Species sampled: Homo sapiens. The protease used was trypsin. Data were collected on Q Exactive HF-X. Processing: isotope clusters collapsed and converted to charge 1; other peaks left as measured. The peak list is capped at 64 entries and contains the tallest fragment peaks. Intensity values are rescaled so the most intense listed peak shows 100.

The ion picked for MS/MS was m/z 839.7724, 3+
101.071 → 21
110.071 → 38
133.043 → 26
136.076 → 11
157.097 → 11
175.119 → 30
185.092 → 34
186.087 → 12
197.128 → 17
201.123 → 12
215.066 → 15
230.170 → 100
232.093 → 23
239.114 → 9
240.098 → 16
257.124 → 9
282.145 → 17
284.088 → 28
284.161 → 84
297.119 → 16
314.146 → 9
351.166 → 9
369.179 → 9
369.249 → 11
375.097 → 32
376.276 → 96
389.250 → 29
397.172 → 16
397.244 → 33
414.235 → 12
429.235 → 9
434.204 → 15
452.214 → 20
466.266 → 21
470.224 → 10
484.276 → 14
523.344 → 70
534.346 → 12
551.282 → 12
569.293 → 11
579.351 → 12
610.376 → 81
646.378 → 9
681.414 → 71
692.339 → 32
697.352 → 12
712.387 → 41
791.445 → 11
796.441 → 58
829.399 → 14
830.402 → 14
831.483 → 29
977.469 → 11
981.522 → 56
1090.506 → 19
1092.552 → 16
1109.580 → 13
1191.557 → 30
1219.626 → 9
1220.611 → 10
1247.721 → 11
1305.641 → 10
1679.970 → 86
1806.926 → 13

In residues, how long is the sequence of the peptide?
The peptide has 22 residues.

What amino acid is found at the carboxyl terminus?
K, lysine.

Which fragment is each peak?
376.276 (y1 +K[+229.1629]); 523.344 (y2 +F); 610.376 (y3 +S); 681.414 (y4 +A); 796.441 (y5 +D); 981.522 (y7 +GQ); 1109.580 (y8 +Q); 185.092 (b2 +SP); 284.161 (b3 +V); 397.244 (b4 +I); 484.276 (b5 +S); 712.387 (b7 +ID); 1092.552 (y8-NH3); 1219.626 (y9-H2O); 1220.611 (y9-NH3); 466.266 (b5-H2O); 579.351 (b6-H2O); 157.097 (a2); 369.249 (a4); 186.087 (int(QG)); 197.128 (int(PV)); 201.123 (int(IS)); 257.124 (int(QQ)); 282.145 (int(PPS)); 314.146 (int(QQG)); 369.179 (int(PPSS)); 397.172 (int(DPPS)); 429.235 (int(ISID)); 470.224 (int(PPSST)); 569.293 (int(PPSSTV)); 101.071 (imm. Q); 230.170 (whole tag)

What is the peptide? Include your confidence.
SPVISIDPPSSTVQQGQDASFK[+229.1629] 99%

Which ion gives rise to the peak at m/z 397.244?
The signal at m/z 397.244 corresponds to b4, namely the first 4 residues (SPVI), charge 1+.

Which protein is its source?
Basement membrane-specific heparan sulfate proteoglycan core protein (HSPG2, P98160), residues 3021 to 3042.

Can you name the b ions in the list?
b2, b3, b4, b5 and b7.

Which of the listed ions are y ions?
y1, y2, y3, y4, y5, y7 and y8.